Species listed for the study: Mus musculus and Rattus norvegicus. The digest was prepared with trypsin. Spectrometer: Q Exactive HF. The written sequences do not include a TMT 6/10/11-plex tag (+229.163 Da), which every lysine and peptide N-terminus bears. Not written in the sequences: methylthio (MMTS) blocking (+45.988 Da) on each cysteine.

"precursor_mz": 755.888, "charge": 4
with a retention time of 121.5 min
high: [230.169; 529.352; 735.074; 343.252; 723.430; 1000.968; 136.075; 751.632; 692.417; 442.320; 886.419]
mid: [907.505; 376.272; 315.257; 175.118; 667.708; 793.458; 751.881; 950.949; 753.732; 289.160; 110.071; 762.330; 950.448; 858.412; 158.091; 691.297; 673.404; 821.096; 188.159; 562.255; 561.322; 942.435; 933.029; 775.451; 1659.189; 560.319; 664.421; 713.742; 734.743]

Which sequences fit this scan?
LVSYTNLTQGAKEHEEAESGEGGR
ID confidence: high, 99%

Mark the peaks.
110.071	imm H
136.075	imm Y
158.091	y1-NH3
175.118	y1
230.169	intact tag
289.160	y3
315.257	a1
343.252	b1
442.320	b2
529.352	b3
562.255	y6
664.421	a4
667.708	b14 3+
691.297	y7
692.417	b4
751.632	p-NH3 4+
751.881	p-NH3 4+ M+1
753.732	b16 3+
762.330	y8
775.451	b5-H2O
793.458	b5
886.419	y15 2+
907.505	b6
950.448	y16 2+
950.949	y16 2+ M+1
1000.968	y17 2+

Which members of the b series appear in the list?
b1, b2, b3, b4, b5, b6, b14 and b16.